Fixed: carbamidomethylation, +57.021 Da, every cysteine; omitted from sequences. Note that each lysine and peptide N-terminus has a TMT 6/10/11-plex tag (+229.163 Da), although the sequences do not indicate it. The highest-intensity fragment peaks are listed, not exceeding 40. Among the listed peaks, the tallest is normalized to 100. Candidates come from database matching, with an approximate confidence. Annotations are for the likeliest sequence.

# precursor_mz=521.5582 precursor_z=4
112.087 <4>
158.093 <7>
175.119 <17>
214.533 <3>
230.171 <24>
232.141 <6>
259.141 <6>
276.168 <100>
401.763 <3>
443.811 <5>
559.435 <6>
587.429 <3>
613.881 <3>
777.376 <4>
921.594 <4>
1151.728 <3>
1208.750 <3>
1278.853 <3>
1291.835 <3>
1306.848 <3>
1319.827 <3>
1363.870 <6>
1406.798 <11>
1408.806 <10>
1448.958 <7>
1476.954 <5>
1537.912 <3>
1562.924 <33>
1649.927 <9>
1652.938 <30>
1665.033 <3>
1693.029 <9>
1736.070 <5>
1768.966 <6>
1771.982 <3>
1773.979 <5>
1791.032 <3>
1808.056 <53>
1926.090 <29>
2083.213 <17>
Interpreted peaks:
* 175.119 = y1 +R
* 276.168 = y2 +T
* 777.376 = y7
* 587.429 = b1 +K
* 401.763 = b3++ +TN
* 1306.848 = b5 +FK
* 1363.870 = b6 +G
* 1476.954 = b7 +L
* 1693.029 = b9 +SE
* 1808.056 = b10 +D
* 158.093 = y1-NH3
* 259.141 = y2-NH3
* 1791.032 = b10-NH3
* 559.435 = a1
* 1278.853 = a5
* 1448.958 = a7
* 1665.033 = a9
* 2083.213 = precursor
* 112.087 = R-NH3 immonium
* 230.171 = tag ion
Suggested sequence: KTNFKGLSEDTR
Posterior probability: 99%
Elemental formula: C83[13C]12H158N21[15N]3O27
Matched intensity: 62%
Cleavages seen: 8 of 11
Source protein: PHD finger protein 6 (PHF6, Q8IWS0)
Species: Homo sapiens
Order not shown by the fragments: T2-N3, F4-K5, S8-E9

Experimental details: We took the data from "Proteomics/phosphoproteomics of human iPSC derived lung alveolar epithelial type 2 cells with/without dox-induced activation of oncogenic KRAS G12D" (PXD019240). In terms of species, the sample is from Homo sapiens. The peptides come from proteins digested with trypsin. Data acquired on Q Exactive HF-X. Fragment peaks have been charge-reduced to 1+ wherever their charge could be determined.